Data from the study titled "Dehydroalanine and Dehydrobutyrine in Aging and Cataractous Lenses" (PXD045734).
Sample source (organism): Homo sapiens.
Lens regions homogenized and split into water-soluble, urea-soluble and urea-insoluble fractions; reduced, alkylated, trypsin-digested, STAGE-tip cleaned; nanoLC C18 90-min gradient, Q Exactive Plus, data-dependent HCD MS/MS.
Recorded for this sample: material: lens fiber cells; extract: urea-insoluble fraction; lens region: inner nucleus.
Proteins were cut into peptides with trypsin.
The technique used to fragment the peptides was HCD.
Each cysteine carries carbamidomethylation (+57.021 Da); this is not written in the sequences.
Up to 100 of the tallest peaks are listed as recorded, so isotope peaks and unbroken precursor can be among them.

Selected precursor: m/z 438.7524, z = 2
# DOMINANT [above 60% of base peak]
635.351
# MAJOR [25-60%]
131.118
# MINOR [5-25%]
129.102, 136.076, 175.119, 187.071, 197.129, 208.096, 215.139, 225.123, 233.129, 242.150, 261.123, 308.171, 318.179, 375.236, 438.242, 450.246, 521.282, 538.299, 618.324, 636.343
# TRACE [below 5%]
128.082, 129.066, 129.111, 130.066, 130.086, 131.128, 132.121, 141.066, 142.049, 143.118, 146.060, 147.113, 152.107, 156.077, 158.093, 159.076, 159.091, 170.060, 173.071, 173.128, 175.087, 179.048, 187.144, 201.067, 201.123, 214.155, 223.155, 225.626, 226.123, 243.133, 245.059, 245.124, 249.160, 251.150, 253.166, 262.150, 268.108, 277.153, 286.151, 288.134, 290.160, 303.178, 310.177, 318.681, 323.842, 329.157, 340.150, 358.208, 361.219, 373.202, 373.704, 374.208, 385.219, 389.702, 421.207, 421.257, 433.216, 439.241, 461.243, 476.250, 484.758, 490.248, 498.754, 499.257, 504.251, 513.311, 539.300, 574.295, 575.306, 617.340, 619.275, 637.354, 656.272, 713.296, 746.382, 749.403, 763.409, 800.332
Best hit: LQPYLSR
Estimated confidence: very strong, 99%
Other candidates: none found
Modifications: none
Molecular formula: C40H65N11O11
Precursor error: +4.3 ppm
Share of listed intensity explained: 53%
Bonds covered: 6 of 6
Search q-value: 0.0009
Source protein: Gamma-crystallin D (CRYGD, P07320)
Location: 26-32
Organism: Homo sapiens
Precursor neutral mass: 875.490 Da
Peptide ends: one end was not made by the enzyme
Residues whose order the peaks leave open: none
Interpreted peaks: imm. Y = 136.08, y1-NH3 = 158.09, internal LS-CO = 173.13, y1 = 175.12, internal LS = 201.12, a2 = 214.16, b2-NH3 = 225.12, internal PY-CO = 233.13, b2 = 242.15, y2-NH3 = 245.12, internal YL-CO = 249.16, internal PY = 261.12, y2 = 262.15, internal YL = 277.15, y5(2+) = 318.18, y5(2+) iso1 = 318.68, y3-NH3 = 358.21, y6-H2O(2+) = 373.20, y6-H2O(2+) iso1 = 373.70, internal PYL = 374.21, y3 = 375.24, internal PYLS = 461.24, y4 = 538.30, y4 iso1 = 539.30, y5-H2O = 617.34, y5-NH3 = 618.32, y5 = 635.35, y6-NH3 = 746.38, y6 = 763.41